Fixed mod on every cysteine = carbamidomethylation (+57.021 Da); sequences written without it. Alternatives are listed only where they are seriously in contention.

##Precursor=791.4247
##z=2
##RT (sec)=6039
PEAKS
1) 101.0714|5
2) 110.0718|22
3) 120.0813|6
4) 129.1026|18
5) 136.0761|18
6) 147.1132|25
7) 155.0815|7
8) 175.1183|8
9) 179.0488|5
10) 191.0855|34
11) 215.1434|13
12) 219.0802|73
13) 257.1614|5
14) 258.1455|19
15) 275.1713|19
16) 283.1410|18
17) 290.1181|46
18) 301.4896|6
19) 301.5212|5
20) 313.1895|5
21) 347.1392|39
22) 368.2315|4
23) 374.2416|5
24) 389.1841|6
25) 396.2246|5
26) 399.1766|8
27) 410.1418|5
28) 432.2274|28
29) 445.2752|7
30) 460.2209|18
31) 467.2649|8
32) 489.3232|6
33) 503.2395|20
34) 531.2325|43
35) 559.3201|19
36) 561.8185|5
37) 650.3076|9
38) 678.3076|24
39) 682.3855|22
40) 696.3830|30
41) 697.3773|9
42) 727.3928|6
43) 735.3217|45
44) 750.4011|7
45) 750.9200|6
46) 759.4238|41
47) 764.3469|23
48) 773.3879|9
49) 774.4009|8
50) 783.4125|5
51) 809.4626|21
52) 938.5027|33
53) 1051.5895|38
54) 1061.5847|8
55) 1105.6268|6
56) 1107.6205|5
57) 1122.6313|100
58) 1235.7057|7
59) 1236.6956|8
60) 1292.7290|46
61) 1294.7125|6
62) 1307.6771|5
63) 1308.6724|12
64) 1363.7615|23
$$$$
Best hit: M(ox)AAGIALELHNAVQK
ID confidence: firm, 99%
Modifications: oxidation on M1
Mass error: +0.2 ppm
Backbone bonds with an ion: 13 of 14
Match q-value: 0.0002
Observed mass: 1580.835 Da
Stretches of unproven order: M1-A2
What each peak is:
101.0714 → Imm-Q
110.0718 → Imm-H
129.1026 → y1-H2O
147.1132 → y1
155.0815 → b2-CH4SO
191.0855 → a2
219.0802 → b2
257.1614 → y2-H2O
258.1455 → y2-NH3
275.1713 → y2
283.1410 → b4-CH4SO
290.1181 → b3
313.1895 → int. AAGI
347.1392 → b4
374.2416 → y3
396.2246 → b5-CH4SO
432.2274 → a5
445.2752 → y4
460.2209 → b5
467.2649 → b6-CH4SO
559.3201 → y5
561.8185 → y10^2
682.3855 → y13^2
696.3830 → y6
759.4238 → p-CH4SO^2
773.3879 → b8
809.4626 → y7
938.5027 → y8
1051.5895 → y9
1122.6313 → y10
1235.7057 → y11
1292.7290 → y12
1307.6771 → b13
1363.7615 → y13

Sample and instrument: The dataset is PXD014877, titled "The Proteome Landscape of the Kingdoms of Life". Conditions of this sample: organism: Gallus gallus; fraction: high-pH fraction 7. The protease here was trypsin. Run on Q Exactive, fragmented with HCD.